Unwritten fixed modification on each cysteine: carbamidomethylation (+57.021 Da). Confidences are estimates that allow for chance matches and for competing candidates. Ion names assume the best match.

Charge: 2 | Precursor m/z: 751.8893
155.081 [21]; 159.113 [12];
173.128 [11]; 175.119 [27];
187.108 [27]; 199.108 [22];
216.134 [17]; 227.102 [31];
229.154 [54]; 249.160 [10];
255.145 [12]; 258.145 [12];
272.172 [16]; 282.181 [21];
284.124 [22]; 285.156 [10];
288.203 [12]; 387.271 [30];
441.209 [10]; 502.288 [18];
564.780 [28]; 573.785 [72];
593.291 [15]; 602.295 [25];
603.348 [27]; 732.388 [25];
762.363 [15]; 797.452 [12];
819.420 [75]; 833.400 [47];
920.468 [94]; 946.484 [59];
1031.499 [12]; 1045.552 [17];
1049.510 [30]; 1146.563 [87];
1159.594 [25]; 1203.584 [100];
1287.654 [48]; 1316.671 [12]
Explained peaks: 175.119 [y1] | 199.108 [b2-NH3] | 216.134 [b2] | 255.145 [b3-H2O] | 272.172 [y2] | 285.156 [int. ANV] | 441.209 [b5-NH3] | 762.363 [y6] | 833.400 [y7] | 946.484 [y8] | 1045.552 [y9] | 1159.594 [y10] | 1287.654 [y12]
Rank 1: SKGANVIAMEMVPR - 0.90
Chemical formula: C63H111N19O19S2; Share of listed intensity explained: 27%; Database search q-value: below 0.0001; From protein: NAD(P) transhydrogenase subunit alpha (pntA, Q5LPM8); Species: Ruegeria pomeroyi; Residues the ladder does not order: S1-K2, G3-A4, M9-V12
Probable co-eluting peptide: VSLGPETSETDVLR/2 at m/z 751.89, with 187.108 [b2] | 288.203 [y2] | 387.271 [y3] | 603.348 [y5] | 732.388 [y6] | 819.420 [y7] | 920.468 [y8] | 1049.510 [y9] | 1146.563 [y10] | 1203.584 [y11] | 1316.671 [y12]

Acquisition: The study's record names Alteromonas macleodii and Ruegeria pomeroyi DSS-3. Recorded for this sample: strain: DSS-3; material: cells; medium: glucose + acetate. Protease: trypsin. The mass spectrometer was Orbitrap Fusion.